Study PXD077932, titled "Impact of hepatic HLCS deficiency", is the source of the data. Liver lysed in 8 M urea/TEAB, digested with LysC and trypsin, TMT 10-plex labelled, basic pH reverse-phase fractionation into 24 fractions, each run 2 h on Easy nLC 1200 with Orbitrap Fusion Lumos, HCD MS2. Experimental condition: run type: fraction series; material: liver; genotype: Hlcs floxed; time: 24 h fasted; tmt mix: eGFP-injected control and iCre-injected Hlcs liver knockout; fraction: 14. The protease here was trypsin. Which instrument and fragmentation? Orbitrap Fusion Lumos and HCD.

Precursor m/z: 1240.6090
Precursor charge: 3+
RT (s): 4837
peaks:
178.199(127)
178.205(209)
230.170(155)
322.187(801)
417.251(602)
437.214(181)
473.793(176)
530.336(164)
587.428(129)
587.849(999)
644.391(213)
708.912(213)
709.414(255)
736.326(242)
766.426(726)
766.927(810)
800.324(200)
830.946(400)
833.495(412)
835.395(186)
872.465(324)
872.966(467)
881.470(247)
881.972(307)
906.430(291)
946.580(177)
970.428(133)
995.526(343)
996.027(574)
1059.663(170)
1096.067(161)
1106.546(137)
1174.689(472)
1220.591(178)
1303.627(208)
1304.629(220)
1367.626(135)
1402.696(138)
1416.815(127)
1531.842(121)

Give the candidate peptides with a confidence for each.
(+229.16)-K(+229.16)MDLIDLEDETIDAEVM(+15.99)NSLAVTM(+15.99)DDFR
Est. probability: 0.99

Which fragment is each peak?
tag ion at 230.170 | y2 at 322.187 | b3^2 at 417.251 | y3 at 437.214 | b4^2 at 473.793 | b5^2 at 530.336 | b1 at 587.428 | b6^2 at 587.849 | b7^2 at 644.391 | b8^2 at 708.912 | b8^2 iso1 at 709.414 | y6-CH4SO at 736.326 | b9^2 at 766.426 | b9^2 iso1 at 766.927 | y6 at 800.324 | b10^2 at 830.946 | b3 at 833.495 | y7-CH4SO at 835.395 | b11-H2O^2 at 872.465 | b11-H2O^2 iso1 at 872.966 | b11^2 at 881.470 | b11^2 iso1 at 881.972 | y8-CH4SO at 906.430 | b4 at 946.580 | y8 at 970.428 | b13^2 at 995.526 | b13^2 iso1 at 996.027 | b5 at 1059.663 | y10-CH4SO at 1106.546 | b6 at 1174.689 | y11-CH4SO at 1220.591 | y12-CH4SO at 1367.626 | b21-NH3^2 at 1402.696 | b8 at 1416.815 | b9 at 1531.842

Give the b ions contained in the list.
b1, b3, b4, b5, b6, b7, b8, b9, b10, b11 and b13.

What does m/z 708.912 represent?
m/z 708.912: b8^2, the first 8 residues (KMDLIDLE), charge 2+.

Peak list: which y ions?
y2, y3, y6 and y8.

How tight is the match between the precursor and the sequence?
The error is +0.5 ppm, given a calculated m/z of 1240.6084.